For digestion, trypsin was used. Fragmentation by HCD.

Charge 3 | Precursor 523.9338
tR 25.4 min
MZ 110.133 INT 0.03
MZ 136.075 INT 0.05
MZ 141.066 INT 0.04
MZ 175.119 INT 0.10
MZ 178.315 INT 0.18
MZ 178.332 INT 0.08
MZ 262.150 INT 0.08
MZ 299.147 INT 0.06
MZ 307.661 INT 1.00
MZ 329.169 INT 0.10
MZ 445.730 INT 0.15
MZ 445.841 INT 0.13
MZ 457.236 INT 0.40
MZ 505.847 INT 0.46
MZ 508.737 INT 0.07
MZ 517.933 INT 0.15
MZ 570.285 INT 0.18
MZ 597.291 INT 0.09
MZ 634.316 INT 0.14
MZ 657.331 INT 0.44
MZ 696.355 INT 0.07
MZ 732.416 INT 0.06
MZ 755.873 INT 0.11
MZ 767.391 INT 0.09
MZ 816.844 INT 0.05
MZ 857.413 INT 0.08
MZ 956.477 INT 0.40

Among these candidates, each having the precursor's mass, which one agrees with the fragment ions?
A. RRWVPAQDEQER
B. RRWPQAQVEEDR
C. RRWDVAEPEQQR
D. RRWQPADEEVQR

Answer: C

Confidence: 0.99
Fragment matches: 175.12 y1, 657.33 y5, 329.17 y5 2+, 857.41 y7, 956.48 y8, 307.66 b4 2+, 457.24 b7 2+, 570.29 b9 2+, 634.32 b10 2+, 597.29 b4-NH3, 299.15 b4-NH3 2+, 696.36 b5-NH3, 767.39 b6-NH3, 517.93 p-H2O 3+